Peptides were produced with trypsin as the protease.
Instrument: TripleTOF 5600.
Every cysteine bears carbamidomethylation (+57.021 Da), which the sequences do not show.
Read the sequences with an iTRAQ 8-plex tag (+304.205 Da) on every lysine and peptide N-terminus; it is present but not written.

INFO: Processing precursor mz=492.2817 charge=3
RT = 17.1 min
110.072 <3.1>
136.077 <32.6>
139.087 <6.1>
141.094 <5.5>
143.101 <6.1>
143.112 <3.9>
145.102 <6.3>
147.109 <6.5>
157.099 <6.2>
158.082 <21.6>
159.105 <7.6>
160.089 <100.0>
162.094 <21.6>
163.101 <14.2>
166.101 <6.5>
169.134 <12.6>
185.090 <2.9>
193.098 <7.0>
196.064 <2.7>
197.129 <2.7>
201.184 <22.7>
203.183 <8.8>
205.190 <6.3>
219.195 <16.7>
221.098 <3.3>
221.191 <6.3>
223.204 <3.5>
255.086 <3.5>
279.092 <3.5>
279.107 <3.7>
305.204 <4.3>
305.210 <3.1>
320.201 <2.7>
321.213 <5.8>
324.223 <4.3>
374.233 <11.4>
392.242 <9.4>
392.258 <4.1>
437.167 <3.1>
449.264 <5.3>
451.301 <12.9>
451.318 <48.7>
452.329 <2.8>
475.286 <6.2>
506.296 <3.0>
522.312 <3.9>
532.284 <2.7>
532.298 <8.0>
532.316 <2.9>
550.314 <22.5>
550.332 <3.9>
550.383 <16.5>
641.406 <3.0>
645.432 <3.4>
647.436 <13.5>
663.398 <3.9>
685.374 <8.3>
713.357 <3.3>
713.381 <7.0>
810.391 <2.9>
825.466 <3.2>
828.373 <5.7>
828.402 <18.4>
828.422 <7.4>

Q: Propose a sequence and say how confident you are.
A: STGYDPVK
Certainty: 99%
Next best: nothing close

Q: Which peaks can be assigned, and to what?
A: [(136.077, "Imm-Y"), (305.210, "cleaved tag"), (324.223, "y3(2+)"), (392.242, "b1"), (437.167, "TGYD internal"), (451.318, "y1"), (475.286, "b2-H2O"), (522.312, "a3"), (532.298, "b3-H2O"), (550.314, "b3"), (550.383, "y2"), (647.436, "y3"), (713.381, "b4"), (810.391, "b5-H2O"), (828.402, "b5")]

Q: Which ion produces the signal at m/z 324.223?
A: Identity of m/z 324.223: y3(2+) - the last 3 residues (PVK), charge 2+.

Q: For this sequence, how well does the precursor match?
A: Taking 492.2836 as the calculated m/z, the error equals -3.8 ppm.